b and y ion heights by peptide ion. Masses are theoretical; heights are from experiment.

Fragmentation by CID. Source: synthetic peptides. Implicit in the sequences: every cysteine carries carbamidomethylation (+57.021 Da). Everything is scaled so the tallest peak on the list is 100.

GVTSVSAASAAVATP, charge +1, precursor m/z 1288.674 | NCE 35
- 458.261 | 1% "y5"
- 531.277 | 1% "b6"
- 616.330 | 1% "y7"
- 673.352 | 2% "b8"
- 687.367 | 1% "y8"
- 758.404 | 1% "y9"
- 760.384 | 1% "b9"
- 831.421 | 2% "b10"
- 845.436 | 1% "y10"
- 902.458 | 8% "b11"
- 944.505 | 3% "y11"
- 1001.526 | 20% "b12"
- 1031.537 | 1% "y12"
- 1072.563 | 17% "b13"
- 1173.611 | 100% "b14"
- 1231.653 | 1% "y14"

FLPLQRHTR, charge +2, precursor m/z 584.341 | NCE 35
- 175.119 | 8% "y1"
- 261.160 | 8% "b2"
- 276.167 | 7% "y2"
- 285.167 | 1% "y4^2+"
- 349.196 | 2% "y5^2+"
- 358.213 | 6% "b3"
- 378.232 | 1% "b6^2+"
- 405.738 | 2% "y6^2+"
- 413.226 | 25% "y3"
- 454.265 | 100% "y7^2+"
- 471.297 | 3% "b4"
- 497.285 | 3% "b8^2+"
- 510.807 | 12% "y8^2+"
- 569.327 | 4% "y4"
- 599.355 | 1% "b5"
- 697.385 | 4% "y5"
- 755.456 | 15% "b6"
- 810.469 | 2% "y6"
- 892.515 | 9% "b7"
- 907.522 | 16% "y7"
- 993.563 | 14% "b8"
- 1020.606 | 1% "y8"

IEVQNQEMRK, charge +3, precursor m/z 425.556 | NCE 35
- 147.113 | 1% "y1"
- 152.111 | 1% "y2^2+"
- 217.631 | 1% "y3^2+"
- 243.134 | 12% "b2"
- 282.152 | 1% "y4^2+"
- 303.214 | 1% "y2"
- 342.202 | 1% "b3"
- 346.181 | 1% "y5^2+"
- 403.203 | 3% "y6^2+"
- 434.254 | 1% "y3"
- 467.232 | 6% "y7^2+"
- 470.261 | 1% "b4"
- 516.766 | 100% "y8^2+"
- 563.297 | 1% "y4"
- 564.777 | 1% "b9^2+"
- 581.288 | 27% "y9^2+"
- 584.304 | 1% "b5"
- 691.356 | 1% "y5"
- 712.362 | 1% "b6"
- 805.398 | 1% "y6"
- 841.405 | 1% "b7"
- 933.457 | 1% "y7"
- 972.445 | 1% "b8"

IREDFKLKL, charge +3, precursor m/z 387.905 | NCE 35
- 132.102 | 4% "y1"
- 187.144 | 1% "y3^2+"
- 200.121 | 1% "b3^2+"
- 251.192 | 1% "y4^2+"
- 260.197 | 9% "y2"
- 270.192 | 1% "b2"
- 324.726 | 100% "y5^2+"
- 331.169 | 1% "b5^2+"
- 373.281 | 10% "y3"
- 382.239 | 12% "y6^2+"
- 399.235 | 1% "b3"
- 446.761 | 1% "y7^2+"
- 451.758 | 1% "b7^2+"
- 501.376 | 2% "y4"
- 514.262 | 46% "b4"
- 524.811 | 19% "y8^2+"
- 648.444 | 1% "y5"
- 661.330 | 2% "b5"
- 789.425 | 1% "b6"
- 902.509 | 1% "b7"

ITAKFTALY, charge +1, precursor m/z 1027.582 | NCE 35
- 286.176 | 1% "b3"
- 295.165 | 1% "y2"
- 366.202 | 1% "y3"
- 414.271 | 3% "b4"
- 467.250 | 1% "y4"
- 561.340 | 19% "b5"
- 614.318 | 3% "y5"
- 662.387 | 8% "b6"
- 733.424 | 33% "b7"
- 742.413 | 5% "y6"
- 813.451 | 4% "y7"
- 846.508 | 100% "b8"
- 914.498 | 1% "y8"

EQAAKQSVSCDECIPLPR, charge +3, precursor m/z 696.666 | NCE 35
- 241.658 | 4% "y4^2+"
- 258.108 | 1% "b2"
- 272.172 | 12% "y2"
- 298.200 | 1% "y5^2+"
- 329.146 | 1% "b3"
- 372.188 | 1% "b7^2+"
- 378.215 | 1% "y6^2+"
- 385.256 | 4% "y3"
- 400.183 | 1% "b4"
- 421.722 | 1% "b8^2+"
- 442.737 | 1% "y7^2+"
- 465.238 | 2% "b9^2+"
- 482.309 | 100% "y4"
- 500.250 | 1% "y8^2+"
- 528.278 | 1% "b5"
- 545.253 | 1% "b10^2+"
- 580.265 | 7% "y9^2+"
- 595.393 | 13% "y5"
- 602.767 | 3% "b11^2+"
- 623.781 | 22% "y10^2+"
- 656.336 | 3% "b6"
- 667.288 | 8% "b12^2+"
- 673.316 | 3% "y11^2+"
- 716.832 | 2% "y12^2+"
- 743.368 | 1% "b7"
- 747.303 | 7% "b13^2+"
- 755.423 | 14% "y6"
- 780.861 | 5% "y13^2+"
- 803.845 | 18% "b14^2+"
- 842.437 | 16% "b8"
- 844.908 | 6% "y14^2+"
- 852.372 | 3% "b15^2+"
- 880.427 | 5% "y15^2+"
- 884.466 | 5% "y7"
- 908.914 | 13% "b16^2+"
- 915.945 | 16% "y16^2+"
- 929.469 | 2% "b9"
- 957.440 | 2% "b17^2+"
- 979.975 | 1% "y17^2+"
- 999.493 | 6% "y8"
- 1089.499 | 1% "b10"
- 1159.523 | 4% "y9"
- 1204.526 | 1% "b11"
- 1246.555 | 4% "y10"
- 1333.569 | 1% "b12"
- 1345.624 | 1% "y11"
- 1493.599 | 1% "b13"
- 1560.714 | 1% "y13"
- 1606.684 | 1% "b14"
- 1688.809 | 1% "y14"

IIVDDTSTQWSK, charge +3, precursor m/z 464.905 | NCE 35
- 147.113 | 3% "y1"
- 210.616 | 1% "y3^2+"
- 227.175 | 47% "b2"
- 234.145 | 4% "y2"
- 274.645 | 4% "y4^2+"
- 325.169 | 16% "y5^2+"
- 326.244 | 5% "b3"
- 368.685 | 28% "y6^2+"
- 419.209 | 11% "y7^2+"
- 420.224 | 49% "y3"
- 441.271 | 12% "b4"
- 476.722 | 2% "y8^2+"
- 534.236 | 5% "y9^2+"
- 548.283 | 25% "y4"
- 556.298 | 23% "b5"
- 583.770 | 100% "y10^2+"
- 640.312 | 12% "y11^2+"
- 649.330 | 30% "y5"
- 657.345 | 23% "b6"
- 736.362 | 21% "y6"
- 744.377 | 7% "b7"
- 837.410 | 1% "y7"
- 845.425 | 2% "b8"
- 952.437 | 1% "y8"
- 973.484 | 1% "b9"
- 1067.464 | 1% "y9"
- 1159.563 | 1% "b10"

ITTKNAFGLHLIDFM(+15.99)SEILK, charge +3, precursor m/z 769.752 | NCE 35
- 260.197 | 5% "y2"
- 295.181 | 1% "y5^2+"
- 315.184 | 1% "b6^2+"
- 316.187 | 3% "b3"
- 368.699 | 1% "y6^2+"
- 373.281 | 5% "y3"
- 388.719 | 1% "b7^2+"
- 417.229 | 2% "b8^2+"
- 442.233 | 3% "y7^2+"
- 444.282 | 3% "b4"
- 502.324 | 5% "y4"
- 542.301 | 77% "b10^2+"
- 556.289 | 1% "y9^2+"
- 558.325 | 9% "b5"
- 589.356 | 15% "y5"
- 598.843 | 100% "b11^2+"
- 629.362 | 12% "b6"
- 655.385 | 30% "b12^2+"
- 681.360 | 40% "y11^2+"
- 712.898 | 50% "b13^2+"
- 736.391 | 27% "y6"
- 776.430 | 3% "b7"
- 786.433 | 7% "b14^2+"
- 833.452 | 9% "b8"
- 839.947 | 10% "y14^2+"
- 875.466 | 18% "y15^2+"
- 883.459 | 42% "y7"
- 903.466 | 13% "b16^2+"
- 946.536 | 28% "b9"
- 967.988 | 19% "b17^2+"
- 996.535 | 24% "y17^2+"
- 998.486 | 68% "y8"
- 1024.530 | 32% "b18^2+"
- 1047.059 | 67% "y18^2+"
- 1081.072 | 29% "b19^2+"
- 1083.595 | 4% "b10"
- 1097.583 | 6% "y19^2+"
- 1111.570 | 85% "y9"
- 1196.679 | 2% "b11"
- 1224.654 | 31% "y10"
- 1309.763 | 1% "b12"
- 1361.713 | 3% "y11"
- 1424.790 | 1% "b13"

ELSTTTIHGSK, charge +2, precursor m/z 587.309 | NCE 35
- 234.145 | 3% "y2"
- 243.134 | 12% "b2"
- 271.158 | 1% "y5^2+"
- 291.166 | 34% "y3"
- 321.682 | 1% "y6^2+"
- 330.166 | 2% "b3"
- 372.206 | 4% "y7^2+"
- 422.730 | 12% "y8^2+"
- 428.225 | 42% "y4"
- 431.214 | 1% "b4"
- 442.230 | 1% "b8^2+"
- 466.246 | 86% "y9^2+"
- 514.256 | 7% "b10^2+"
- 522.788 | 22% "y10^2+"
- 532.261 | 2% "b5"
- 541.309 | 22% "y5"
- 633.309 | 2% "b6"
- 642.357 | 50% "y6"
- 743.405 | 54% "y7"
- 746.393 | 2% "b7"
- 844.452 | 33% "y8"
- 883.452 | 21% "b8"
- 931.484 | 100% "y9"
- 940.473 | 3% "b9"
- 1027.505 | 7% "b10"
- 1044.568 | 1% "y10"

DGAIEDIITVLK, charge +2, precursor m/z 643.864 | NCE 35
- 173.056 | 1% "b2"
- 244.093 | 24% "b3"
- 260.197 | 6% "y2"
- 357.177 | 18% "b4"
- 359.265 | 6% "y3"
- 401.258 | 1% "y7^2+"
- 460.313 | 33% "y4"
- 465.779 | 1% "y8^2+"
- 486.219 | 8% "b5"
- 522.321 | 12% "y9^2+"
- 557.840 | 4% "y10^2+"
- 573.397 | 15% "y5"
- 586.350 | 1% "y11^2+"
- 601.246 | 4% "b6"
- 686.481 | 7% "y6"
- 714.330 | 9% "b7"
- 801.508 | 29% "y7"
- 827.415 | 22% "b8"
- 928.462 | 5% "b9"
- 930.551 | 100% "y8"
- 1027.531 | 3% "b10"
- 1043.635 | 35% "y9"
- 1114.672 | 1% "y10"
- 1140.615 | 7% "b11"